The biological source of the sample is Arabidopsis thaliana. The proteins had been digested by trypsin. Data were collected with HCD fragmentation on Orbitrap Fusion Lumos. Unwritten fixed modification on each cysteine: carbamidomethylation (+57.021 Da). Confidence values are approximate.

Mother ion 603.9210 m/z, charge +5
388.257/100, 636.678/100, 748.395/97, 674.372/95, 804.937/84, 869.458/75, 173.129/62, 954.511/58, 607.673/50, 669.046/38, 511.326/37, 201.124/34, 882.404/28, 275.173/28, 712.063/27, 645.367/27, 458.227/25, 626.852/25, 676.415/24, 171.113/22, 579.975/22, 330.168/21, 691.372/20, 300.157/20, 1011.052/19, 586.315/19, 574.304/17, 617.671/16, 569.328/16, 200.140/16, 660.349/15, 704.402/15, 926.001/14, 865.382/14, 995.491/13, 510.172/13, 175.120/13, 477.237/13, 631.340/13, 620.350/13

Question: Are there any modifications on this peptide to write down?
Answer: No modification to report.

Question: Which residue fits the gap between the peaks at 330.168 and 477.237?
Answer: Subtraction gives 147.069, which matches the residue mass of phenylalanine (F) (147.068).

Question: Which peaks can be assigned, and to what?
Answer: y1 at 175.120, y5 at 676.415, y10^2 at 626.852, y11^2 at 691.372, y12^2 at 748.395, y13^2 at 804.937, y14^2 at 869.458, y14^3 at 579.975, y15^2 at 926.001, y15^3 at 617.671, y16^2 at 954.511, y16^3 at 636.678, y17^2 at 1011.052, y17^3 at 674.372, y18^3 at 712.063, b2 at 201.124, b3 at 330.168, b4 at 477.237, b7 at 882.404, b8 at 995.491, b7-NH3 at 865.382, a2 at 173.129, LG internal at 171.113, GLE internal at 300.157

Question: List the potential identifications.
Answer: SLEFYQNILGLEINEARPHDKLPYR (prob. 99%)

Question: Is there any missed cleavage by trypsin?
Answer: Number missed: 1, directly after K21.

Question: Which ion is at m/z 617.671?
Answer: The ion y15^3 gives the peak at m/z 617.671; it corresponds to the last 15 residues (LEINEARPHDKLPYR), charge 3+.

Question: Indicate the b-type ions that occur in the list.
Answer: b2, b3, b4, b7 and b8.